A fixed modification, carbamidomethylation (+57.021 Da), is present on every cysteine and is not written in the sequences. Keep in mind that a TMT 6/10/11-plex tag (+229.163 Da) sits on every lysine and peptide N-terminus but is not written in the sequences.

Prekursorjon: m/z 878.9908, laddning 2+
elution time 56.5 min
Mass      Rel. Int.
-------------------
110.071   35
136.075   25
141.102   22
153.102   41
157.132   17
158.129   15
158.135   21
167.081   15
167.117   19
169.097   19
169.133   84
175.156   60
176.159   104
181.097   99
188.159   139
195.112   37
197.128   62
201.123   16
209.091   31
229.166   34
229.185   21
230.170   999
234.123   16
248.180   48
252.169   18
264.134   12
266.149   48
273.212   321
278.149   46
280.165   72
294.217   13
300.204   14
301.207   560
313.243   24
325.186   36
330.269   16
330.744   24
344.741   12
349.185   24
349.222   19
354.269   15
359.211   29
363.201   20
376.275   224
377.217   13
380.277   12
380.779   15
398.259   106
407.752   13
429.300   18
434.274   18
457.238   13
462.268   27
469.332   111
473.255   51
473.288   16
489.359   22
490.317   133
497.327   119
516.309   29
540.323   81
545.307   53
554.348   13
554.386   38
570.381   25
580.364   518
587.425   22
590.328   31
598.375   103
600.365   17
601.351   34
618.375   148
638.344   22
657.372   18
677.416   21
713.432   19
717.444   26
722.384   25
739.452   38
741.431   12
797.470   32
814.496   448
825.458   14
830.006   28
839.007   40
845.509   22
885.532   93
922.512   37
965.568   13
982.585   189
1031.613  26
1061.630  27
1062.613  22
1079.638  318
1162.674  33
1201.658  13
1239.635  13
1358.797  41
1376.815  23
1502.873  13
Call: APVT(ph)PPAPVQNK, 0.99
PTMs: phosphorylation on T4; Molecular formula: C71[13C]8H132N17[15N]2O23P; Calculated mass: 1755.9690 Da; Error: -1.1 ppm; Bonds covered: 11 of 11; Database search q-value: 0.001; Source protein: DNA excision repair protein ERCC-6 (ERCC6, Q03468); Protein positions: 300-311; Observed mass: 1755.967 Da; Specificity: one end was not made by the enzyme
Ion assignments: 376.275 [y1], 490.317 [y2], 618.375 [y3], 717.444 [y4], 814.496 [y5], 885.532 [y6], 982.585 [y7], 1079.638 [y8], 540.323 [y8(2+)], 301.207 [b1], 398.259 [b2], 497.327 [b3], 473.288 [y2-NH3], 600.365 [y3-H2O], 601.351 [y3-NH3], 797.470 [y5-NH3], 1062.613 [y8-NH3], 1162.674 [y9-H3PO4], 1358.797 [y11-H3PO4], 580.364 [b4-H3PO4], 677.416 [b5-H3PO4], 845.509 [b7-H3PO4], 273.212 [a1], 469.332 [a3], 830.006 [p-H3PO4(2+)], 141.102 [int(PA-CO)], 167.117 [int(PP-CO)], 169.097 [int(PA)], 169.133 [int(PV-CO)], 195.112 [int(PP)], 197.128 [int(PV)], 266.149 [int(PPA)], 325.186 [int(PVQ)], 363.201 [int(PPAP)], 462.268 [int(PPAPV)], 590.328 [int(PPAPVQ)], 230.170 [tag ion]

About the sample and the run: The sample is from Homo sapiens. The sample: strain: KKU-100; material: biliary tract cancer cells; extract: IMAC phosphopeptide enrichment. Digestion was done with trypsin. The mass spectrometer was Q Exactive.